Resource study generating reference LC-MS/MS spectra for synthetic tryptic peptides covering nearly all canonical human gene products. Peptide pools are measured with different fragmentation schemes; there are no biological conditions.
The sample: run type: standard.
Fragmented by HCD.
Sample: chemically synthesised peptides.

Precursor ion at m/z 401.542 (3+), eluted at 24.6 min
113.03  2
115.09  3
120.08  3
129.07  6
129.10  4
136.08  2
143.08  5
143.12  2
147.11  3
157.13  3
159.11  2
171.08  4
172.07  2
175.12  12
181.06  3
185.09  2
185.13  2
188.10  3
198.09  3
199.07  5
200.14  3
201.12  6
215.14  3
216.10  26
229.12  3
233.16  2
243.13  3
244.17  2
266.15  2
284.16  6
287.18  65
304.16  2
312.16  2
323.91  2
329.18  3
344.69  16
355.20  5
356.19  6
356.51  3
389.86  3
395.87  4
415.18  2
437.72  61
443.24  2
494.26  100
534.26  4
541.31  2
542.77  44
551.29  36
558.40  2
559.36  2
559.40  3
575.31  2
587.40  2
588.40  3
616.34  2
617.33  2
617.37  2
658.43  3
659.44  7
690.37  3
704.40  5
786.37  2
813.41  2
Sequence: TNLADDIRER, almost certain, 99%
Mods: none
Formula: C48H83N17O19
Share of listed intensity explained: 76%
Bond coverage: 7 of 9
Observed mass: 1201.604 Da
Peak identities:
113.03  2 [?]
115.09  3 [?]
120.08  3 [?]
129.07  6 [?]
129.10  4 [?]
136.08  2 [?]
143.08  5 [?]
143.12  2 [?]
147.11  3 [?]
157.13  3 [int(LA-CO)]
159.11  2 [?]
171.08  4 [?]
172.07  2 [?]
175.12  12 [y(1)]
181.06  3 [?]
185.09  2 [?]
185.13  2 [int(LA)]
188.10  3 [a(2)]
198.09  3 [b(2)-H2O]
199.07  5 [b(2)-NH3]
200.14  3 [?]
201.12  6 [int(DI-CO)]
215.14  3 [?]
216.10  26 [b(2)]
229.12  3 [int(DI)]
233.16  2 [?]
243.13  3 [?]
244.17  2 [?]
266.15  2 [?]
284.16  6 [?]
287.18  65 [y(4)++]
304.16  2 [y(2)]
312.16  2 [b(3)-NH3]
323.91  2 [?]
329.18  3 [b(3)]
344.69  16 [y(5)++]
355.20  5 [?]
356.19  6 [?]
356.51  3 [?]
389.86  3 [?]
395.87  4 [parent-NH3+++]
415.18  2 [int(LADD)]
437.72  61 [y(7)++]
443.24  2 [y(3)-NH3]
494.26  100 [y(8)++]
534.26  4 [?]
541.31  2 [?]
542.77  44 [y(9)-NH3++]
551.29  36 [y(9)++]
558.40  2 [?]
559.36  2 [?]
559.40  3 [?]
575.31  2 [?]
587.40  2 [?]
588.40  3 [?]
616.34  2 [?]
617.33  2 [?]
617.37  2 [?]
658.43  3 [?]
659.44  7 [?]
690.37  3 [?]
704.40  5 [?]
786.37  2 [y(6)-NH3]
813.41  2 [?]